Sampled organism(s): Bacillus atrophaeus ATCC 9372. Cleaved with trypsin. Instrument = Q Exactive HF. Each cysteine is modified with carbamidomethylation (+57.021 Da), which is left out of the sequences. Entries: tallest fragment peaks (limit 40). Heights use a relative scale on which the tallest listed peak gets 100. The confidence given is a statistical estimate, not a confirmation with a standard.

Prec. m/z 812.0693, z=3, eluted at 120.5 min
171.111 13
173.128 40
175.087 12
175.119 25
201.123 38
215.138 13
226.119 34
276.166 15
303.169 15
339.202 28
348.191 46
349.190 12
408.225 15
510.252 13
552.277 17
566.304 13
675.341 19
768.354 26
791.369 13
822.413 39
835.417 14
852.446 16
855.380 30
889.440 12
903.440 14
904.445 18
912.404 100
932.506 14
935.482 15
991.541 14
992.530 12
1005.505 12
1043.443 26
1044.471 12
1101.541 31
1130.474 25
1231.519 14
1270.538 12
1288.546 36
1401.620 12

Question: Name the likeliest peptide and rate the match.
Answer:
1) SLFFPQISILGTSMGSSEEFTR, probability 99%

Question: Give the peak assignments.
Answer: 912.40 y8+, 348.19 b3+, 173.13 a2+, 201.12 b2+, 1288.55 y12+, 226.12 int(PQ), 855.38 y7+, 339.20 int(PQI), 1043.44 y9+, 768.35 y6+, 1130.47 y10+, 175.12 y1+, 552.28 y4+, 408.23 int(LFF), 276.17 y2+, 1231.52 y11+, 171.11 int(LG), 1270.54 y12-H2O+, 1401.62 y13+